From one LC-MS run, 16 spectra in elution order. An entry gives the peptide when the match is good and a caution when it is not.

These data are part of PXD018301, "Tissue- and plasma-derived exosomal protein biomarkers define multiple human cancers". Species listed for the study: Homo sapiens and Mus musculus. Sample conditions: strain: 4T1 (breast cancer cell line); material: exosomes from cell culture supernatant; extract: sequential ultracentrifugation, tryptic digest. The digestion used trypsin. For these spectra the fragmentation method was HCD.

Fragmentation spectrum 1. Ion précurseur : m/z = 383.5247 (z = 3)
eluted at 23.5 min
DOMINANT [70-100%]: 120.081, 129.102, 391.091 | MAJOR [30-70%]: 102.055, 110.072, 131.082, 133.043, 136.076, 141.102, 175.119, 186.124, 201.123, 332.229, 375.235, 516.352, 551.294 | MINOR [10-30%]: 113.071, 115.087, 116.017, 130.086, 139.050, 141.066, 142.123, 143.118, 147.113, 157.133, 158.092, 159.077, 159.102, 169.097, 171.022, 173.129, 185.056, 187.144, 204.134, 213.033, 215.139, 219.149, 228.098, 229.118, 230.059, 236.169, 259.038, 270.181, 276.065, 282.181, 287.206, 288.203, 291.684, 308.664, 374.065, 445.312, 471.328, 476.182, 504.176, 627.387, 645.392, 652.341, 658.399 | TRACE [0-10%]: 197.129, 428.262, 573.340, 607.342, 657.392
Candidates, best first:
* C(cam)DDLEALK(cam)K	fair, 75%
* something else	speculative, 25%
Fragment assignments: 391.09: b3 | 129.10: y1-H2O | 102.06: E immonium | 332.23: y2 | 133.04: a1 | 516.35: y4 | 147.11: y1 | 130.09: y1-NH3 | 445.31: y3 | 276.07: b2 | 645.39: y5 | 504.18: b4 | 476.18: a4 | 627.39: y5-H2O

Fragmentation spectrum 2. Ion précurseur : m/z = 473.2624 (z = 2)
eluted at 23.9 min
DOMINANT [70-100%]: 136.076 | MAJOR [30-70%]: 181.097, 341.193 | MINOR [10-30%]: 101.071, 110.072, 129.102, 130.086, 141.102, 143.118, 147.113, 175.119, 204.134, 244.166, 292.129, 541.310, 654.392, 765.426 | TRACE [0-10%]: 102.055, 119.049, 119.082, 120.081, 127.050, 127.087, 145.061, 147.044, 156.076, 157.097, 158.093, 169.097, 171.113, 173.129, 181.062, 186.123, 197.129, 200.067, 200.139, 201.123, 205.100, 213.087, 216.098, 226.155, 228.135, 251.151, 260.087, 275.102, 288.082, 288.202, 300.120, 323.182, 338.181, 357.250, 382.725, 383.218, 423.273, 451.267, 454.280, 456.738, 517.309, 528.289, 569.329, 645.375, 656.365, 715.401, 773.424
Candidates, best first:
* YQLSIH(cam)K	fair, 75%
* something else	speculative, 25%
Fragment assignments: 136.08: Y immonium | 341.19: y2 | 110.07: H immonium | 654.39: y5 | 129.10: y1-H2O | 292.13: b2 | 130.09: y1-NH3 | 541.31: y4 | 147.11: y1 | 101.07: Q immonium | 765.43: y6-NH3 | 173.13: LS-CO internal | 275.10: b2-NH3 | 323.18: y2-H2O | 201.12: LS internal | 383.22: y6-NH3++ | 454.28: y3 | 382.73: y6-H2O++

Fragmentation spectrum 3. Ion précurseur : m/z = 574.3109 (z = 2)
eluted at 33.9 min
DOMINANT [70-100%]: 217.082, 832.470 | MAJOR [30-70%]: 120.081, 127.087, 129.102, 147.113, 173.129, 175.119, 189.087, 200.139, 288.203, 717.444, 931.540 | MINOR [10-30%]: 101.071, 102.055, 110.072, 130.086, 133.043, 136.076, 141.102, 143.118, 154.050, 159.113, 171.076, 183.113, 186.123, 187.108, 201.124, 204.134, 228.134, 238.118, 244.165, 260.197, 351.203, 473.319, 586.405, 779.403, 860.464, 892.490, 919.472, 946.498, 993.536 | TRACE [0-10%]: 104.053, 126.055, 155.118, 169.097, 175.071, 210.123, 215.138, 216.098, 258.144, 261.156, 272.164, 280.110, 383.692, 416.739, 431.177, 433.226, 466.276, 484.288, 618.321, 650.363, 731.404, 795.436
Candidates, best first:
* SEVDMLK(cam)IR	good, 90%
Order not shown by the fragments: S1-E2
Fragment assignments: 217.08: b2 | 832.47: y6 | 189.09: a2 | 175.12: y1 | 931.54: y7 | 717.44: y5 | 288.20: y2 | 473.32: y3 | 586.41: y4 | 102.06: E immonium | 104.05: M immonium | 466.28: y7++ | 431.18: b4 | 416.74: y6++

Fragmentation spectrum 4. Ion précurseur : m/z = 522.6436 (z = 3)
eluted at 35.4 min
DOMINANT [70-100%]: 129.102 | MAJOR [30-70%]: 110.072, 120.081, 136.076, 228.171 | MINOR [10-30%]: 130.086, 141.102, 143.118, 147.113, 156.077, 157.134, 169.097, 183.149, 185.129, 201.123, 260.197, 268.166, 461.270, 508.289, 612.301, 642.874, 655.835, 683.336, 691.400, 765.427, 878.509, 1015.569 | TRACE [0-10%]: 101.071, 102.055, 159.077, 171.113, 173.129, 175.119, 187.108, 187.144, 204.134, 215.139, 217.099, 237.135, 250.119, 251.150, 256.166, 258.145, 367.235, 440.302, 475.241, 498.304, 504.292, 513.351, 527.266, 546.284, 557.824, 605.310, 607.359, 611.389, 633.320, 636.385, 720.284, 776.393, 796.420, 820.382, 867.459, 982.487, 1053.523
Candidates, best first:
* IAPAVVHIE(cam)LYRK	speculative, 30%
* something else	fair, 70%
Fragment assignments: 129.10: y1-H2O | 110.07: H immonium | 136.08: Y immonium | 157.13: a2 | 130.09: y1-NH3 | 461.27: y11+++ | 147.11: y1 | 268.17: PAV internal | 765.43: y5 | 642.87: y10++ | 508.29: y7++ | 1015.57: y7 | 185.13: b2 | 691.40: y11++ | 878.51: y6 | 557.82: y8++ | 607.36: y9++ | 504.29: PAVVH internal | 367.24: PAVV internal

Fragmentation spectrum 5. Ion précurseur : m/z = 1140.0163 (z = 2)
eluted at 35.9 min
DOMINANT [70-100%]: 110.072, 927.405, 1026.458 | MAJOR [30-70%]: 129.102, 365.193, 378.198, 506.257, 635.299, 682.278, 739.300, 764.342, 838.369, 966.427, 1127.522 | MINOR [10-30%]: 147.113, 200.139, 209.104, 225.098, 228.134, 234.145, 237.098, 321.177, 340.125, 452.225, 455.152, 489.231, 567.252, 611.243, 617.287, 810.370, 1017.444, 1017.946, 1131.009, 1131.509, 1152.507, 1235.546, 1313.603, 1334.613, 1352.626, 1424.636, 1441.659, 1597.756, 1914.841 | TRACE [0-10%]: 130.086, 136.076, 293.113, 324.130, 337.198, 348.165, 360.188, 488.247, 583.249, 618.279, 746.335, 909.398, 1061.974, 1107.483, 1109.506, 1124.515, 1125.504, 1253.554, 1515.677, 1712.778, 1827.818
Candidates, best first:
* (cam)-VAHSDDGVQWTVYEEQGSSK	good, 85%
* something else	speculative, 15%
Taxon: Mus musculus
Order not shown by the fragments: none
Fragment assignments: 110.07: H immonium | 927.41: y8 | 129.10: a1 | 365.19: b3 | 378.20: y4 | 838.37: b8 | 966.43: b9 | 739.30: b7 | 635.30: y6 | 682.28: b6 | 1127.52: y10 | 764.34: y7 | 506.26: y5 | 1313.60: y11 | 200.14: a2 | 1131.51: precursor-NH3++ | 1441.66: y12 | 810.37: a8 | 234.15: y2 | 452.23: b4 | 455.15: HSDD internal | 489.23: y5-NH3 | 321.18: y3 | 1152.51: b10 | 567.25: b5 | 225.10: HS internal | 1017.95: y18-NH3++ | 1235.55: b11-H2O | 209.10: AH internal | 1914.84: y17 | 228.13: b2 | 1334.61: b12-H2O | 1597.76: y14 | 1131.01: precursor-H2O++ | 147.11: y1 | 1352.63: b12 | 340.13: HSD internal | 617.29: y6-H2O | 1017.44: y18-H2O++ | 1424.64: y12-NH3 | 488.25: y5-H2O | 337.20: a3 | 1253.55: b11 | 746.34: y7-H2O | 909.40: y8-H2O | 618.28: y6-NH3 | 1827.82: y16 | 1061.97: y19++ | 130.09: y1-NH3 | 1124.52: a10 | 360.19: y4-H2O | 293.11: YE internal | 1515.68: b13 | 1712.78: y15 | 136.08: Y immonium | 1109.51: y10-H2O

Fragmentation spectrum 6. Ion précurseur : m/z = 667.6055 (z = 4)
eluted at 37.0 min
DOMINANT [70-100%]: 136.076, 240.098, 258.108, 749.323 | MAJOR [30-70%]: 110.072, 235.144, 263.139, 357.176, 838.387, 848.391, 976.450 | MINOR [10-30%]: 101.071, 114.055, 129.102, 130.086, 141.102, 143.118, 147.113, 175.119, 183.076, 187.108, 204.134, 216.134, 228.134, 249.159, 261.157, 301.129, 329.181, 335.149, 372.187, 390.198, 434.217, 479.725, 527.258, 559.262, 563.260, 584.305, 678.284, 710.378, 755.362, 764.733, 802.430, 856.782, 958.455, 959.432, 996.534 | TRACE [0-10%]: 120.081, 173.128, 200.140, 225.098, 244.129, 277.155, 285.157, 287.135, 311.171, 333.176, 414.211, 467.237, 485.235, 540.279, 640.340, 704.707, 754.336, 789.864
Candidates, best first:
* VYIYHSSSGGLLRQPQQIIHGE(cam)K	speculative, 35%
* VYIYHSSSGGLLRQPQQIIH(cam)GEK	speculative, 5%
* something else	tentative, 60%
The peaks do not settle the modification site.
Fragment assignments, assuming the first: 136.08: Y immonium | 976.45: b9-H2O | 235.14: a2 | 110.07: H immonium | 263.14: b2 | 129.10: y1-H2O | 527.26: y4 | 101.07: Q immonium | 996.53: y18++ | 802.43: y21+++ | 228.13: GGL internal | 856.78: y22+++ | 390.20: y3 | 147.11: y1 | 710.38: y19+++ | 372.19: y3-H2O | 764.73: y20+++ | 130.09: y1-NH3 | 333.18: y2 | 640.34: y5 | 414.21: IYH internal

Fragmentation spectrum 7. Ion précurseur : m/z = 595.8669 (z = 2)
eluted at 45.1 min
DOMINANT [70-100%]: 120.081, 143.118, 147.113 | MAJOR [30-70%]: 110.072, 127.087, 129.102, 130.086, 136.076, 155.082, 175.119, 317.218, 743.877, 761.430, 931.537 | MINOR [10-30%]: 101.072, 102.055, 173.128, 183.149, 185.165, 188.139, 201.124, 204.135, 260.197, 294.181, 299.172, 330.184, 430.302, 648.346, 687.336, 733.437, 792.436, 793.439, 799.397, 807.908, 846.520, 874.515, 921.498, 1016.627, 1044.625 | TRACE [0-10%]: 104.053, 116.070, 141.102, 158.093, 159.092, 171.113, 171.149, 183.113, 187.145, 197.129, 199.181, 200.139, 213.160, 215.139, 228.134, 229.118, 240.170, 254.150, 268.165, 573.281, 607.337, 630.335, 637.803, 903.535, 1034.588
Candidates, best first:
* (cam)-RIAYSLLGLK	tentative, 55%
* something else	tentative, 45%
Fragment assignments: 147.11: y1 | 129.10: y1-H2O | 931.54: b8 | 130.09: y1-NH3 | 761.43: b6 | 317.22: y3 | 136.08: Y immonium | 1016.63: a9 | 260.20: y2 | 874.52: b7 | 1044.63: b9 | 648.35: b5 | 846.52: a7 | 733.44: a6 | 430.30: y4 | 903.54: a8 | 630.34: b5-H2O

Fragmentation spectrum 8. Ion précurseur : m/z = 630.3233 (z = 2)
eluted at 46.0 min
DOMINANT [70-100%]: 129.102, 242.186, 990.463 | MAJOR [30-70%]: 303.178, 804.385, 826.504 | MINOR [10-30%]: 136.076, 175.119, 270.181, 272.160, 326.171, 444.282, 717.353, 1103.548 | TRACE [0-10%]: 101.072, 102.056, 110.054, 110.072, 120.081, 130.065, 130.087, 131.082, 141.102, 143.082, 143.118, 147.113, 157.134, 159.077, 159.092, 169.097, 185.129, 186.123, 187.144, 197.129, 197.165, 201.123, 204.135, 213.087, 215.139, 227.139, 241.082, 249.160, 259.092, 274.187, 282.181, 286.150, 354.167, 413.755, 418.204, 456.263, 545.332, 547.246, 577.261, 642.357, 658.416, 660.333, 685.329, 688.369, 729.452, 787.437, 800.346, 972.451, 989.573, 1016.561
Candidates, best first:
* (cam)-VLWSGLEDQR	good, 85%
* something else	speculative, 15%
Taxon: Mus musculus
Order not shown by the fragments: none
Fragment assignments: 129.10: a1 | 242.19: a2 | 990.46: y8 | 303.18: y2 | 804.39: y7 | 270.18: b2 | 717.35: y6 | 1103.55: y9 | 175.12: y1 | 159.09: W immonium | 418.20: y3 | 972.45: y8-H2O | 102.06: E immonium | 101.07: Q immonium | 547.25: y4 | 286.15: y2-NH3 | 660.33: y5 | 456.26: b3

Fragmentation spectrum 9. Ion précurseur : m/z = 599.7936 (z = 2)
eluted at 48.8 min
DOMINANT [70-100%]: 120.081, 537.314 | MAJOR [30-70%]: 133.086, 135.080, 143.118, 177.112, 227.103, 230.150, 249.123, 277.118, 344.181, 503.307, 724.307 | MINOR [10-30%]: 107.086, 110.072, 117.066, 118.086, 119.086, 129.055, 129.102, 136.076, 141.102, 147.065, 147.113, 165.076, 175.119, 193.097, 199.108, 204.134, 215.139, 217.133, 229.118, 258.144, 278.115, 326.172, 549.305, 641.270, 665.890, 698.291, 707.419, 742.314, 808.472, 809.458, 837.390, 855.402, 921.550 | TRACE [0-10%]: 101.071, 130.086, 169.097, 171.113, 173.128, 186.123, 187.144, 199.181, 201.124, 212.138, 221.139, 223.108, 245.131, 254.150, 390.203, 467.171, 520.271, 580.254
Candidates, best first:
* (cam)-SLMDHTIPEV	tentative, 55%
* SLMDH(cam)TIPEV	speculative, 10%
* SLM(cam)DHTIPEV	speculative, 5%
* something else	speculative, 30%
The peaks do not settle the modification site.
Fragment assignments, assuming the first: 344.18: y3 | 230.15: a2 | 724.31: b6-H2O | 742.31: b6 | 837.39: b7-H2O | 229.12: y2-H2O | 110.07: H immonium | 641.27: b5 | 326.17: y3-H2O | 855.40: b7 | 118.09: y1 | 117.07: a1 | 258.14: b2

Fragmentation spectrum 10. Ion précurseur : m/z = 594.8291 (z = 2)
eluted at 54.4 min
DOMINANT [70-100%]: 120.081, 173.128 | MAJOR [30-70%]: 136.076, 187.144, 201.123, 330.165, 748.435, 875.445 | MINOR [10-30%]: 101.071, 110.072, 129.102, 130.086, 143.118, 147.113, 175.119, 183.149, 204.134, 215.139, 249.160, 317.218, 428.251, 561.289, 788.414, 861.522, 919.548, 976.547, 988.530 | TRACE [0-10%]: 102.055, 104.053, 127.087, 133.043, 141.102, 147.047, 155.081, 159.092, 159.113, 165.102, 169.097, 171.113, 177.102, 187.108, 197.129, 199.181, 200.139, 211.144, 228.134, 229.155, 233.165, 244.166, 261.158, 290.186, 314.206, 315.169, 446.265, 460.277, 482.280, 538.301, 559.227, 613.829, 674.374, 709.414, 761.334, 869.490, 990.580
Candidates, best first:
* SLLSNLDE(cam)IK	speculative, 30%
* SLLSNLDEIK(cam)	speculative, 15%
* something else	tentative, 55%
The peaks do not settle the modification site.
Fragment assignments, assuming the first: 173.13: a2 | 201.12: b2 | 875.45: y7 | 129.10: y1-H2O | 988.53: y8 | 561.29: y4 | 147.11: y1 | 428.25: y3-H2O | 130.09: y1-NH3 | 788.41: y6 | 674.37: y5 | 314.21: b3 | 446.27: y3 | 315.17: LSN internal

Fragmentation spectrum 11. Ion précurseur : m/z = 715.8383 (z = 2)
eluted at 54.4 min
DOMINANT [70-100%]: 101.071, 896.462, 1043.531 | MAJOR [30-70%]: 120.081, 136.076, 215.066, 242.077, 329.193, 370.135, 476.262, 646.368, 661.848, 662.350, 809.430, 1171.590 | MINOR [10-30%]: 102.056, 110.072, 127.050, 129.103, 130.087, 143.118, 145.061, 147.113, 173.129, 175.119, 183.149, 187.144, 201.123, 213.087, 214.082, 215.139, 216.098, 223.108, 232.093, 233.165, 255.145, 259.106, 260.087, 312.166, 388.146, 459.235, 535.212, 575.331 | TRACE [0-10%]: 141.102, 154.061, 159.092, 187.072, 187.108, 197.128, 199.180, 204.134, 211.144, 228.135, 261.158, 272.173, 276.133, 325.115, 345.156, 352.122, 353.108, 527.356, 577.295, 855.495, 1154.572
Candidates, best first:
* (cam)-DSQFSYAVFGPR	fair, 65%
* D(cam)SQFSYAVFGPR	speculative, 5%
* something else	speculative, 30%
The peaks do not settle the modification site.
Fragment assignments, assuming the first: 1043.53: y9 | 896.46: y8 | 101.07: Q immonium | 120.08: F immonium | 136.08: Y immonium | 646.37: y6 | 809.43: y7 | 242.08: b2-H2O | 476.26: y4 | 370.14: b3-H2O | 329.19: y3 | 1171.59: y10 | 145.06: a1 | 260.09: b2 | 575.33: y5 | 388.15: b3 | 175.12: y1 | 232.09: a2 | 216.10: SQ internal | 535.21: b4 | 459.24: y4-NH3 | 312.17: y3-NH3 | 255.15: y2-NH3 | 1154.57: y10-NH3 | 577.30: y10-H2O++ | 272.17: y2 | 276.13: QF internal

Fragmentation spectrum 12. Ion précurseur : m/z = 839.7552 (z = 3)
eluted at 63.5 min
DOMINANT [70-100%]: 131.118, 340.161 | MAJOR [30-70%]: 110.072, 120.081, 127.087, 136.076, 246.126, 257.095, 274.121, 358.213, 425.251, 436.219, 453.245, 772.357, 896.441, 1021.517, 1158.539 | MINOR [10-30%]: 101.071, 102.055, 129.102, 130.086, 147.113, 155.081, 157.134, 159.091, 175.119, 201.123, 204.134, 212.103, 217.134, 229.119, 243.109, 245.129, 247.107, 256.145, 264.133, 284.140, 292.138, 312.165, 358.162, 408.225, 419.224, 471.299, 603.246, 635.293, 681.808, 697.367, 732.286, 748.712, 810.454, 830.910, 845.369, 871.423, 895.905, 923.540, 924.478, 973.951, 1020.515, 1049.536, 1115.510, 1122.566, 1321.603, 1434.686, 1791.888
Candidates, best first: unidentified

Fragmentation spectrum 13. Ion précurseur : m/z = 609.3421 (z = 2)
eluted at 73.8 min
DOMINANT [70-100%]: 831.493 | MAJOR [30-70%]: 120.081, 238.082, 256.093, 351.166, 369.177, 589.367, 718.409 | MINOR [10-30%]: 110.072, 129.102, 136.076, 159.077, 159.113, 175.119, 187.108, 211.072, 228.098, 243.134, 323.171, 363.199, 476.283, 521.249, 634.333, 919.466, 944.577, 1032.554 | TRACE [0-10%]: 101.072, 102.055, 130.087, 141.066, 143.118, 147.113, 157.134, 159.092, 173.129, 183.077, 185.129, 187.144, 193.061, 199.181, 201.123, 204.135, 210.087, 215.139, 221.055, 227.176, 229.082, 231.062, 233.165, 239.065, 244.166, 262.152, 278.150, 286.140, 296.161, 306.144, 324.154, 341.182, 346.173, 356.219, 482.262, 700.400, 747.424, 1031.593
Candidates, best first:
* (cam)-ESILELITSR	tentative, 50%
* E(cam)SILELITSR	speculative, 20%
* something else	speculative, 30%
The peaks do not settle the modification site.
Fragment assignments, assuming the first: 831.49: y7 | 718.41: y6 | 589.37: y5 | 256.09: b2-H2O | 369.18: b3-H2O | 476.28: y4 | 944.58: y8 | 363.20: y3 | 175.12: y1 | 243.13: LE internal | 159.08: a1 | 199.18: IL-CO internal | 482.26: b4-H2O | 356.22: ILE internal | 215.14: IT internal | 201.12: SI internal | 700.40: y6-H2O | 102.06: E immonium | 227.18: IL internal | 262.15: y2 | 173.13: SI-CO internal | 346.17: y3-NH3 | 187.14: IT-CO internal

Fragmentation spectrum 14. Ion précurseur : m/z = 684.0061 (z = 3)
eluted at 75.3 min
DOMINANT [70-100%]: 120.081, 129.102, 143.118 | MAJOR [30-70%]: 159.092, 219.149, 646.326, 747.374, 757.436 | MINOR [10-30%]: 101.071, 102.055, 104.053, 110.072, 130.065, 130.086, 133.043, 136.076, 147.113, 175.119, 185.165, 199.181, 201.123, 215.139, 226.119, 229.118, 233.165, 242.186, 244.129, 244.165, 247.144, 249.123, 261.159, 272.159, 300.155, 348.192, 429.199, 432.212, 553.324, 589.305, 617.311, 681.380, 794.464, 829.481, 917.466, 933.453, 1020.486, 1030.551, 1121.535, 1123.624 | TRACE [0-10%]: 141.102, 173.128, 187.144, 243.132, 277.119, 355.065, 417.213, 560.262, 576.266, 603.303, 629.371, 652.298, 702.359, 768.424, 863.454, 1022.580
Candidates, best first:
* (cam)-IEEFLEAMLC(cam)PPRYPK	speculative, 35%
* something else	fair, 65%
Fragment assignments: 120.08: F immonium | 143.12: a1 | 129.10: y1-H2O | 757.44: y6 | 136.08: Y immonium | 917.47: y7 | 272.16: a2 | 147.11: y1 | 102.06: E immonium | 300.16: b2 | 130.09: y1-NH3 | 133.04: C(cam) immonium | 1030.55: y8 | 429.20: b3 | 104.05: M immonium | 244.17: y2 | 576.27: b4

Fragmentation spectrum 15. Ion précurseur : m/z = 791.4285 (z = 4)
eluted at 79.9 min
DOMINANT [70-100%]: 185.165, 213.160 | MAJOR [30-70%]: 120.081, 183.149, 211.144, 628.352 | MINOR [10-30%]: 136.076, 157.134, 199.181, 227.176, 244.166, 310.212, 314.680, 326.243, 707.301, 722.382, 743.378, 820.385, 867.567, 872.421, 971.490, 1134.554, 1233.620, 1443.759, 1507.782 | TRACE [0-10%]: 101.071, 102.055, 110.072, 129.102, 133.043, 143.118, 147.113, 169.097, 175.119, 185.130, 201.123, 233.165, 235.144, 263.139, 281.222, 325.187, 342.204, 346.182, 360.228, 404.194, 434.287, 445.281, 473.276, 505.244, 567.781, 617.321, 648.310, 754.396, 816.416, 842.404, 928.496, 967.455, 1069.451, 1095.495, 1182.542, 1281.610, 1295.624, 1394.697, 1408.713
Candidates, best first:
* IVLLDESFHPLNELVPLVYVEDPK(cam)GNR	tentative, 40%
* something else	tentative, 60%
Fragment assignments: 185.17: a2 | 213.16: b2 | 628.35: y5 | 211.14: PL internal | 120.08: F immonium | 183.15: PL-CO internal | 314.68: y5++ | 1134.55: y9 | 310.21: LVP internal | 872.42: y7 | 1443.76: y12 | 326.24: b3 | 971.49: y8 | 722.38: y12++ | 199.18: LL-CO internal | 136.08: Y immonium | 743.38: y6 | 1507.78: b13 | 1233.62: y10 | 227.18: LL internal | 110.07: H immonium | 473.28: PLVY internal | 263.14: VY internal | 175.12: y1 | 235.14: VY-CO internal | 567.78: y9++ | 102.06: E immonium | 754.40: b13++ | 342.20: LLD internal | 346.18: y3 | 325.19: PLN internal | 617.32: y10++

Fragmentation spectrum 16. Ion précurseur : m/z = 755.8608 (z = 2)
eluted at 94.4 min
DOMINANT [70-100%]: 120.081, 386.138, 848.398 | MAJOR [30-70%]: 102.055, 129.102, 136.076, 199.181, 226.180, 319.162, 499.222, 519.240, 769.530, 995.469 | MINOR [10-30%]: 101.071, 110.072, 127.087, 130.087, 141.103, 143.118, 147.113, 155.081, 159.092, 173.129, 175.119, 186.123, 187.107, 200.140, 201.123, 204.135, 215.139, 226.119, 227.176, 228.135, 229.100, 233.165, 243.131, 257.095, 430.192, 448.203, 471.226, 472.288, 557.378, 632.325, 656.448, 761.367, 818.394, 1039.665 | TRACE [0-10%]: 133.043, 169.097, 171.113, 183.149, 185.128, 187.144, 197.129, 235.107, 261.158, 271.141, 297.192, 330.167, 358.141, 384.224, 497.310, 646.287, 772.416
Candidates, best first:
* C(cam)LELFSELAED(cam)K	tentative, 50%
* C(cam)LELFSELAEDK(cam)	speculative, 20%
* something else	speculative, 30%
The peaks do not settle the modification site.
Fragment assignments, assuming the first: 120.08: F immonium | 848.40: y7 | 995.47: y8 | 519.24: y4 | 102.06: E immonium | 129.10: y1-H2O | 319.16: y2 | 632.33: y5 | 448.20: y3 | 761.37: y6 | 430.19: y3-H2O | 130.09: y1-NH3 | 147.11: y1 | 133.04: a1 | 330.17: SEL internal